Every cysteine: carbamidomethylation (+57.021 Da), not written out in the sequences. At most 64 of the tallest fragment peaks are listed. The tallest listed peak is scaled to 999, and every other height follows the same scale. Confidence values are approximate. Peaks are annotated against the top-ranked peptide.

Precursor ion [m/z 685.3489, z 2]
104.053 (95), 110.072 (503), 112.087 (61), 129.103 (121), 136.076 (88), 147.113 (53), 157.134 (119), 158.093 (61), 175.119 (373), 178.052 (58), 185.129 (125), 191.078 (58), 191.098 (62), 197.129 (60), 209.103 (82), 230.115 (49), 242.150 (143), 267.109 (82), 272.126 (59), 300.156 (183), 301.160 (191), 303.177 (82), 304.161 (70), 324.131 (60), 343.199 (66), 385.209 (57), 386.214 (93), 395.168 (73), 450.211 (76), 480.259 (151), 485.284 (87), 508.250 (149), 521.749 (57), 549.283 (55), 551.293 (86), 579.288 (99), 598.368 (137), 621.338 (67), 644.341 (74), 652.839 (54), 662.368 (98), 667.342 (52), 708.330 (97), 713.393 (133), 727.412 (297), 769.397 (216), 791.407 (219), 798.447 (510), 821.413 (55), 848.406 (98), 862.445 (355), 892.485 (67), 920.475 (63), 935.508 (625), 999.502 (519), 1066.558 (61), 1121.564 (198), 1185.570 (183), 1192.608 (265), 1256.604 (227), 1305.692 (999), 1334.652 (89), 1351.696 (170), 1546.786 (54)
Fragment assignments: imm. M (104.053); imm. H (110.072); imm. R-NH3 (112.087); a(2) (157.134); y(1)-NH3 (158.093); y(1) (175.119); b(2) (185.129); b(3) (242.150); y(3) (303.177); internal GEH (324.131); y(4)-CH4SO (386.214); internal AGEH (395.168); y(4) (450.211); a(5) (480.259); y(5)-CH4SO (485.284); b(5) (508.250); y(5) (549.283); a(6) (551.293); b(6) (579.288); y(6)-CH4SO (598.368); y(6) (662.368); b(7) (708.330); y(7)-CH4SO (727.412); y(7) (791.407); y(8)-CH4SO (798.447); b(8) (821.413); y(8) (862.445); a(9) (892.485); b(9) (920.475); y(9)-CH4SO (935.508); y(9) (999.502); y(11)-CH4SO (1121.564); y(11) (1185.570); y(12)-CH4SO (1192.608); y(12) (1256.604)
Putative peptide: LAGEHAELVM[Oxidation]AGR
Estimated confidence: 99%
Modified residues: oxidation on M10
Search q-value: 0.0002
Taxon: Streptomyces rimosus
Stretches of unproven order: A11-G12

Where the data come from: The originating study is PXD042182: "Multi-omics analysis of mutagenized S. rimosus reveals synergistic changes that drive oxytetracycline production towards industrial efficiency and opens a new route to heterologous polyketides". The sample was sourced from Streptomyces rimosus subsp. rimosus. Sample conditions: material: cells. Peptides were produced with trypsin as the protease. Source instrument: Q Exactive HF. Charge deconvolution was applied to those fragments whose charge was readable.